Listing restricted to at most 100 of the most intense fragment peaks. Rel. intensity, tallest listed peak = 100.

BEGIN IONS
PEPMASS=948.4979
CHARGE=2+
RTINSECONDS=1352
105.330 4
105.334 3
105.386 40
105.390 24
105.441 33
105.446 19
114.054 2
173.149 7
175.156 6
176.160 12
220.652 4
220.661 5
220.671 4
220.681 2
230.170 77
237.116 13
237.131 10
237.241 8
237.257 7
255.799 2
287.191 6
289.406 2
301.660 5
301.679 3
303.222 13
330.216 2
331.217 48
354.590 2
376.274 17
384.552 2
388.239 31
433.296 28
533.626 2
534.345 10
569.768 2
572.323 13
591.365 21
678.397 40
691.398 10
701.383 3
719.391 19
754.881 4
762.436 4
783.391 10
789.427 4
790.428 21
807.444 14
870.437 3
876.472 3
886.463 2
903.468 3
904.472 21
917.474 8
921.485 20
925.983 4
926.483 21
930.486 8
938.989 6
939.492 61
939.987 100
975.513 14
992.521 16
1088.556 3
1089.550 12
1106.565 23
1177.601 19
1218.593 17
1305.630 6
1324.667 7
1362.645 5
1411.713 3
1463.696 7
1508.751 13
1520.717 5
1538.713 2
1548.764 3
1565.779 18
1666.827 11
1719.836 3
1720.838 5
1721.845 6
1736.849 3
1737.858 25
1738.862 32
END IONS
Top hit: [TMT6plex]-TGPSFANANESGTGK[TMT6plex], probability 99%
Chemical formula: C75[13C]8H132N20[15N]2O28
Calculated mass: 1894.9790 Da
Precursor error: +1.2 ppm
Matched intensity: 67%
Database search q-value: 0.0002
Protein match: ABC transporter substrate-binding protein (DQK91_19555, A0A6P1ZEQ2)
Protein's organism: Oceanidesulfovibrio marinus
Order not shown by the fragments: none
Peak assignments: 939.987 prec-NH3^2 | 230.170 cleaved tag | 939.492 prec-H2O^2 | 331.217 b1 | 678.397 y5 | 388.239 b2 | 433.296 y2 | 1106.565 y9 | 790.428 b6 | 904.472 b7 | 591.365 y4 | 921.485 y7 | 1177.601 y10 | 719.391 b5 | 1565.779 y14 | 376.274 y1 | 1218.593 b10 | 992.521 y8 | 807.444 y6 | 975.513 b8 | 303.222 a1 | 572.323 b4 | 1508.751 y13 | 1089.550 b9 | 534.345 y3 | 691.398 a5 | 783.391 y14^2 | 1463.696 b13 | 1324.667 y11 | 1305.630 b11 | 1362.645 b12 | 1520.717 b14 | 762.436 a6 | 754.881 y13^2 | 789.427 y6-H2O | 1411.713 y12 | 903.468 y7-H2O | 876.472 a7 | 1088.556 y9-H2O | 701.383 b5-H2O | 886.463 b7-H2O

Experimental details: Organism: Oceanidesulfovibrio marinus. Sample details: run type: fraction series; strain: CS1; material: cells. Digested with trypsin. The instrument in this experiment was Q Exactive Plus; ions were fragmented by HCD.